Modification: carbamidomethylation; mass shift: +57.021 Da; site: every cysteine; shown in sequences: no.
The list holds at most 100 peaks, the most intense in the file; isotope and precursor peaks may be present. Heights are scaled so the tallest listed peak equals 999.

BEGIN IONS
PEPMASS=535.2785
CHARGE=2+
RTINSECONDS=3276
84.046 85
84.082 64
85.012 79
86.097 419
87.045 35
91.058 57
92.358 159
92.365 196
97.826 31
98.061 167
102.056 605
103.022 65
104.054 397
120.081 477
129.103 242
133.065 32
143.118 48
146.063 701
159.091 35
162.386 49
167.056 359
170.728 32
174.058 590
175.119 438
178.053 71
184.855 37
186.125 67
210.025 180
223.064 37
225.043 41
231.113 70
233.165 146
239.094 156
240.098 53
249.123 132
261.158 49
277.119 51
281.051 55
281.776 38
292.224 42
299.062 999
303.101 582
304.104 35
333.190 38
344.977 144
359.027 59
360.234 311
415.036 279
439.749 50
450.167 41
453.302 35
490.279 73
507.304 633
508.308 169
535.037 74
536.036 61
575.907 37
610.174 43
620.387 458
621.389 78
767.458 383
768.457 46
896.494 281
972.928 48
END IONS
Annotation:
84.05  Imm-E-H2O
84.08  Imm-K-NH3
86.10  Imm-L/I
102.06  Imm-E
104.05  Imm-M
120.08  Imm-F
146.06  a1
174.06  b1
175.12  y1
186.13  internal GK
233.17  internal FL-CO
249.12  internal EF-CO
261.16  internal FL
277.12  internal EF
303.10  b2
304.10  b2 13C
333.19  internal FGK
360.23  y3
439.75  y7-H2O^2
450.17  b3
490.28  y4-NH3
507.30  y4
508.31  y4 13C
620.39  y5
621.39  y5 13C
767.46  y6
768.46  y6 13C
896.49  y7
Top hit: (ac)-MEFLFGKR, 99%
Mass error: -0.2 ppm | Intensity explained: 64% | Bonds covered: 6 of 7 | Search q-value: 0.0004 | Order not shown by the fragments: G6-K7

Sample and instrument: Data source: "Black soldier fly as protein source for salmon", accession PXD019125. Organism of origin: Salmo salar. The study tested how diets with graded levels of black soldier fly larvae meal or paste, replacing part of the protein of a fishmeal and plant protein control diet, affect gut health, immune response and the skin mucus proteome of pre-smolt Atlantic salmon. Seven diets (two controls, three larvae meal levels, two larvae paste levels) were fed to triplicate tanks for seven weeks, and skin mucus from three fish per diet was analysed by label-free proteomics. Conditions of this sample: material: skin mucus; time: 7 weeks of feeding. Proteins were cut into peptides with trypsin. Acquisition details: instrument Q Exactive, fragmentation HCD.